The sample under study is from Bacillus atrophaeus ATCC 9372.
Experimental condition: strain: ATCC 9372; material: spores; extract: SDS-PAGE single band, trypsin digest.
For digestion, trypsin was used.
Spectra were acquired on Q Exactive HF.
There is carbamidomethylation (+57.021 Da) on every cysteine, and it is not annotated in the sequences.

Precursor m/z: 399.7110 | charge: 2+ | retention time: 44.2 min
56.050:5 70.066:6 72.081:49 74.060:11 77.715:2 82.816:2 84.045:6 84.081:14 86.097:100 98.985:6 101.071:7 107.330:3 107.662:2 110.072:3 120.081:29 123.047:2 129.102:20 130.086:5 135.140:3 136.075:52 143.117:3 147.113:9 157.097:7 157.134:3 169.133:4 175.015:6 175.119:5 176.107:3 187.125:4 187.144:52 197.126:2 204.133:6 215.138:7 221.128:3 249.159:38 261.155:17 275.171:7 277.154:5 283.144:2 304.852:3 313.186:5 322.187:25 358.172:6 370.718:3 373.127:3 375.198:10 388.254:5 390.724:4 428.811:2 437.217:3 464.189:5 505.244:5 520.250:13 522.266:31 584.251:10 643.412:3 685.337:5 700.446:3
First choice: LYFNGGK (99%)
Modifications: none
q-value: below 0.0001
Taxon: Bacillus atrophaeus
Neutral mass: 797.407 Da
Peaks accounted for:
immonium K-17	84.081
immonium L/I	86.097
immonium F	120.081
y1-18	129.102
y1-17	130.086
immonium Y	136.075
y1	147.113
y2	204.133
a2	249.159
y3	261.155
b2	277.154
y4-17	358.172
y4	375.198
y5-17	505.244
b4-18	520.250
y5	522.266